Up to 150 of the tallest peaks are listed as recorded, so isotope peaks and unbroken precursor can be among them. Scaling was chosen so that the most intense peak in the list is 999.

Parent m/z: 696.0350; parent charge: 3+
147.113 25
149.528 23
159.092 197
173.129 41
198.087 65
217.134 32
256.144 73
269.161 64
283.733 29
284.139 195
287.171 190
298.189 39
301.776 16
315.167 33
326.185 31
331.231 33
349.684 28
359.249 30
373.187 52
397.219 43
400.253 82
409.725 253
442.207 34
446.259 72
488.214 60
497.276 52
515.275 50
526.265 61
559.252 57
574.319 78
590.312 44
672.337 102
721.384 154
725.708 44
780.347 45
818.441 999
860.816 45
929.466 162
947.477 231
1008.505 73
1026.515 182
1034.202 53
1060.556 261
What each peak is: y1 = 147.113; y3 = 331.231; y4 = 446.259; y5 = 574.319; y6 = 721.384; y7 = 818.441; y7++ = 409.725; y8 = 947.477; y9 = 1060.556; y11++ = 672.337; b4 = 315.167; b6 = 515.275; b10 = 1026.515; y8-H2O = 929.466; b3-H2O = 198.087; b6-H2O = 497.276; b10-H2O = 1008.505; a4 = 287.171; int(PW-CO) = 256.144; int(PW) = 284.139; int(PFQ) = 373.187; int(PWL) = 397.219; int(PFQD) = 488.214; int(PWLE) = 526.265; int(PFQDA) = 559.252; Imm-W = 159.092
Suggested sequence: GTGVLSIDPWLEPFQDALK
Confidence: near certain, 99%
Runners-up: none close
Mods: none
Precursor error: +2.4 ppm
Matched intensity: 85%
Backbone bonds with an ion: 11 of 18
Protein: 1,4-alpha-glucan-branching enzyme (SMACR_04163, A0A8S8ZS78)
Protein positions: 28-46

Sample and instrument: The sample derives from Sordaria macrospora. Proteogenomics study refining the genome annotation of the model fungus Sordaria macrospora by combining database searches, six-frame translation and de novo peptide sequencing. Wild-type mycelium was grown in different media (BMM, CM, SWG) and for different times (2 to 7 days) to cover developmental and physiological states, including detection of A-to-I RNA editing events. Recorded for this sample: strain: R19027 (wild type); genotype: wild type; genome: PRJNA391581; material: mycelium; time: 7 days; medium: BMM liquid medium; method: trypsin digestion, pH 8. Digestion: trypsin.